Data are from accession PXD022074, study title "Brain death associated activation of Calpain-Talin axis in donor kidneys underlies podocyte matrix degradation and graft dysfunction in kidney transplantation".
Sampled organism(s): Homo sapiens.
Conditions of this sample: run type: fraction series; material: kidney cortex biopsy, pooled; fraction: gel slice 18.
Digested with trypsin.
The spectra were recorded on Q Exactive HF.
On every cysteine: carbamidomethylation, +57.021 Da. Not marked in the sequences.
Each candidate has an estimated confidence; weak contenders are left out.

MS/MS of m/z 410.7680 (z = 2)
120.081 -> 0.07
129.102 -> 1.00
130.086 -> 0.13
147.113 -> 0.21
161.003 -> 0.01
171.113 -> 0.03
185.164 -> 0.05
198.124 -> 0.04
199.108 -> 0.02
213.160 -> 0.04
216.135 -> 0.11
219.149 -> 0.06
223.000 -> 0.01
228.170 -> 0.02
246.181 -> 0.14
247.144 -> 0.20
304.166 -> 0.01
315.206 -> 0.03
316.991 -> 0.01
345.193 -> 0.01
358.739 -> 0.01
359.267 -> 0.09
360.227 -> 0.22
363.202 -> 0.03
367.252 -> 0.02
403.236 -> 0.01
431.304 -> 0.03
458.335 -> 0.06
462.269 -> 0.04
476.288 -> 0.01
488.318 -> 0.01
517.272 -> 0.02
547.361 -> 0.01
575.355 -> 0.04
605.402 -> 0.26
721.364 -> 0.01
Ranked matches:
1. SKFVLVK, very high, 99%
Modified residues: none; Formula: C40H69N9O9; Matched intensity: 93%; Source protein: Endoplasmic reticulum resident protein 29 (ERP29, P30040); Location: 53-59; Organism: Homo sapiens; Neutral mass: 819.521 Da
Identified fragments:
y1: 147.113
y2: 246.181
y3: 359.267
y4: 458.335
y5: 605.402
y6^2: 367.252
b2: 216.135
b3: 363.202
b4: 462.269
b5: 575.355
y1-18: 129.102
y1-17: 130.086
y2-18: 228.170
y6-17^2: 358.739
b2-18: 198.124
b2-17: 199.108
b3-18: 345.193
a5: 547.361
internal VL-28: 185.164
internal VL: 213.160
internal FV-28: 219.149
internal FV: 247.144
internal FVL: 360.227
Imm-F: 120.081